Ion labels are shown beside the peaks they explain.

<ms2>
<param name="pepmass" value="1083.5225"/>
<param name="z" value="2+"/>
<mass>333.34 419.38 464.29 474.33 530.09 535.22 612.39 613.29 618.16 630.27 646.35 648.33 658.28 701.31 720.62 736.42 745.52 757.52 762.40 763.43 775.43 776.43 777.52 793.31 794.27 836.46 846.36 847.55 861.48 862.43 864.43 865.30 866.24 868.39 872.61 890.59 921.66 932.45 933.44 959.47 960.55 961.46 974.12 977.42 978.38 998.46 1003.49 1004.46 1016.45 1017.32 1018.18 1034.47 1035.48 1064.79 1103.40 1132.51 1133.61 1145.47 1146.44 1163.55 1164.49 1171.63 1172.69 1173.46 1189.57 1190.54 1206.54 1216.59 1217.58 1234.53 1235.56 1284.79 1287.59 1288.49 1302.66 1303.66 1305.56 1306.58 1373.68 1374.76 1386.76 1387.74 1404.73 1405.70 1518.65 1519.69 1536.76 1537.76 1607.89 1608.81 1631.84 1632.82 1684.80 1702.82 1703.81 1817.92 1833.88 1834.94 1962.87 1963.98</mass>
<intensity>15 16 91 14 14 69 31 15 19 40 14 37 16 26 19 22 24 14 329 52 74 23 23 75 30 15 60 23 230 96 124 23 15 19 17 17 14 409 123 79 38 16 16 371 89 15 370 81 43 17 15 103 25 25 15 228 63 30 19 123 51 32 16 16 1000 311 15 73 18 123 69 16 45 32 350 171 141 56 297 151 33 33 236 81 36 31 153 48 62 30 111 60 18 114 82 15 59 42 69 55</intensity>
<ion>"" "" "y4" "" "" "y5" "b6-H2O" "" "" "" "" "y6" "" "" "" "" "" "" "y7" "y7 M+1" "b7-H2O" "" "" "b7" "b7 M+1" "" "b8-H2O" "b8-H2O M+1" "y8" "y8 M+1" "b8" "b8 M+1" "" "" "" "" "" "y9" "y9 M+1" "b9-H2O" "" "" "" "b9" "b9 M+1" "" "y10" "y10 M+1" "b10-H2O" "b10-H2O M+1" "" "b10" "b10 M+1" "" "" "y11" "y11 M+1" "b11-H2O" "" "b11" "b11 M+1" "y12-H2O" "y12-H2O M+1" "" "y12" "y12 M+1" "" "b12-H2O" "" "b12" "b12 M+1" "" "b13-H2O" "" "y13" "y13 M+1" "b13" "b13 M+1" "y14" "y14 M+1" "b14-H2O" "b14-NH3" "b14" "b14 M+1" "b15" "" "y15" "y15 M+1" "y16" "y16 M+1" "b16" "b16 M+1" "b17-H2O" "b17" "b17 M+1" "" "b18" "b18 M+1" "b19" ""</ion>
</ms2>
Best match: SDVEQAYALGEAAVNLAMEGK
Reliability: confident, 99%
Also possible: none in contention
Modified residues: none
Molecular formula: C92H148N24O34S
Precursor mass error: -0.3 ppm
Explained intensity: 91%
Bond coverage: 15 of 20
Neutral mass: 2165.030 Da

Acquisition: Species in the dataset: Bathymodiolus thermophilus and Bathymodiolus azoricus. Sample conditions: material: gill tissue. Proteolytic enzyme: trypsin. Expect fragment mass errors of up to 0.5 m/z.